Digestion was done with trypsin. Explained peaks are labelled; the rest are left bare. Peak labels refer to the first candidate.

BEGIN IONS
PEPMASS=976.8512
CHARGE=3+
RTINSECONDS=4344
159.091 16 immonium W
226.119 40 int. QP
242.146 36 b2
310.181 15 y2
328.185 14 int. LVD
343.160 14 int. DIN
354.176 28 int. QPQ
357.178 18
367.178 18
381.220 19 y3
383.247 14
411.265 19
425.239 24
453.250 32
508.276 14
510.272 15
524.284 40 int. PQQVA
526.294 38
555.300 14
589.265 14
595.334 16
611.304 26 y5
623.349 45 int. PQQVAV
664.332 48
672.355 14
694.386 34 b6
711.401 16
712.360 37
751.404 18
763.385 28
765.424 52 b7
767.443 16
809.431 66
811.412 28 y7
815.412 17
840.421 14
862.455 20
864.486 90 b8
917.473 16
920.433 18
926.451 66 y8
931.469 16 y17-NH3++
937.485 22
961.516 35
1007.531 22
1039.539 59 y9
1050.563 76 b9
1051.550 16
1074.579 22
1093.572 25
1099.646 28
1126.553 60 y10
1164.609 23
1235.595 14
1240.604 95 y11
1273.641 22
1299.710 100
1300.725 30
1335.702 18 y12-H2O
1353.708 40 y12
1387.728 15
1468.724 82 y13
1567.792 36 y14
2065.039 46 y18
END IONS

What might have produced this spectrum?
IQPQQVAVWPTLVDINSLDSLTEAYK
ID confidence: 0.99

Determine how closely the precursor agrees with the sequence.
The computed m/z is 976.8500; the error is therefore +1.3 ppm.

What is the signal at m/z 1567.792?
The peak at m/z 1567.792 comes from y14, that is, the last 14 residues (VDINSLDSLTEAYK), charge 1+.

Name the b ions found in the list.
b2, b6, b7, b8 and b9.